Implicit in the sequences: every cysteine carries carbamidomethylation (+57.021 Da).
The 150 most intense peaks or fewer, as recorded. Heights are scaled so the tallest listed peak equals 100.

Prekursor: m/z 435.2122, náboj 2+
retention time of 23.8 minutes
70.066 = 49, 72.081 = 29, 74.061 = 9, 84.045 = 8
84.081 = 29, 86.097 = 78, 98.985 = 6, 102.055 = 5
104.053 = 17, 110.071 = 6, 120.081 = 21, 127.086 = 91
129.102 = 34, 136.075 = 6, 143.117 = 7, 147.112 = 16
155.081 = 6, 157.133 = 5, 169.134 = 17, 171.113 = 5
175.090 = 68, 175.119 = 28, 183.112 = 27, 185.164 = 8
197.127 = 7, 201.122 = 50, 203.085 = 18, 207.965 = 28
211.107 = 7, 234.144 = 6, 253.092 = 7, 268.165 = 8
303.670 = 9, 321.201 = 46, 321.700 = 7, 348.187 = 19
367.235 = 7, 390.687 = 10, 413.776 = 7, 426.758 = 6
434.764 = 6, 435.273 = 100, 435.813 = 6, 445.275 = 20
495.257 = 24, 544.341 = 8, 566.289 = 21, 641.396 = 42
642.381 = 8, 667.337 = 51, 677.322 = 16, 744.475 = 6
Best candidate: AMTAFNSK
How sure: 0.99
Lower-ranked matches: none found
PTMs: none | Molecular formula: C37H60N10O12S | Calculated mass: 868.4113 Da | Share of listed intensity explained: 30% | Backbone bonds with an ion: 6 of 7 | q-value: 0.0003 | Measured neutral mass: 868.410 Da | Residues the ladder does not order: A1-M2
Matched peaks:
| m/z | ion |
|---|---|
| 175.090 | a2 |
| 667.337 | y6 |
| 129.102 | y1-H2O |
| 84.081 | imm K-NH3 |
| 495.257 | y4 |
| 120.081 | imm F |
| 566.289 | y5 |
| 348.187 | y3 |
| 203.085 | b2 |
| 104.053 | imm M |
| 147.112 | y1 |
| 390.687 | y7-H2O^2 |
| 74.061 | imm T |
| 234.144 | y2 |

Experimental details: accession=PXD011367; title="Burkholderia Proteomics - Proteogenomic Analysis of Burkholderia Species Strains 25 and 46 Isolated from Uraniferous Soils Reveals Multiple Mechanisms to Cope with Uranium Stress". This sample is of Burkholderia sp. H5.7(2011) origin. Recorded for this sample: strain: SRS-46; genome: SAMN08567954; material: cells; treatment: untreated (no uranium); dose: 0 µM uranium; time: 1 day; medium: 4 M medium with 0.04% yeast extract. The protein sample was treated with trypsin for digestion. Measurements were performed with Q Exactive as the instrument.